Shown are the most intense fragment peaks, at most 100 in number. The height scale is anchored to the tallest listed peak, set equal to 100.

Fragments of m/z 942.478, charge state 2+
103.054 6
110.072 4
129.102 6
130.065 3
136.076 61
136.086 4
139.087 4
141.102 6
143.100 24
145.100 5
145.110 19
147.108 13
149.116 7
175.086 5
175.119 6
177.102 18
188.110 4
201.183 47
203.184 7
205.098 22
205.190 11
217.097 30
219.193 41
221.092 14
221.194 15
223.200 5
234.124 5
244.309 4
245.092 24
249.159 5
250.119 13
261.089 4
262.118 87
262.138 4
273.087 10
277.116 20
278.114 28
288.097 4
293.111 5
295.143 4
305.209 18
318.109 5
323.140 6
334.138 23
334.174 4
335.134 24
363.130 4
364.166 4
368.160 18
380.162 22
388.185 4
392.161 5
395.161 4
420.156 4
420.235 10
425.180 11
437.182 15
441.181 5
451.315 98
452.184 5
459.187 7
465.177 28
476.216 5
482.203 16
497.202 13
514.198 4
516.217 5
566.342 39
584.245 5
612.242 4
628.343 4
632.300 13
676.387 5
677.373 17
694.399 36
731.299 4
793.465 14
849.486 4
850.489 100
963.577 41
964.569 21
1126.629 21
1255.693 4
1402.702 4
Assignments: Y immonium (136.076); GF-CO internal (177.102); GF internal (205.098); YG internal (221.092); a(2) (234.124); b(2)-NH3 (245.092); NY-CO internal (250.119); b(2) (262.118); FE internal (277.116); NY internal (278.114); EY internal (293.111); whole tag (305.209); GFE internal (334.138); YLG internal (334.174); NYG internal (335.134); YGF internal (368.160); b(3) (425.180); y(1) (451.315); b(4)-NH3 (465.177); b(4) (482.203); YGFE internal (497.202); y(2) (566.342); b(5)-NH3 (612.242); y(8)++ (628.343); y(3)-H2O (676.387); y(3)-NH3 (677.373); y(3) (694.399); y(4) (793.465); y(5) (850.489); y(6) (963.577); y(7) (1126.629); y(8) (1255.693)
Best match: FNYGFEYLGVQDK[+304.2054], 99%
Matched intensity: 64%
Cleavages seen: 11 of 12
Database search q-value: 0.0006
Precursor neutral mass: 1882.941 Da
Residues the ladder does not order: F1-N2

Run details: Enzyme used for proteolysis: trypsin. Instrument of acquisition: Q Exactive.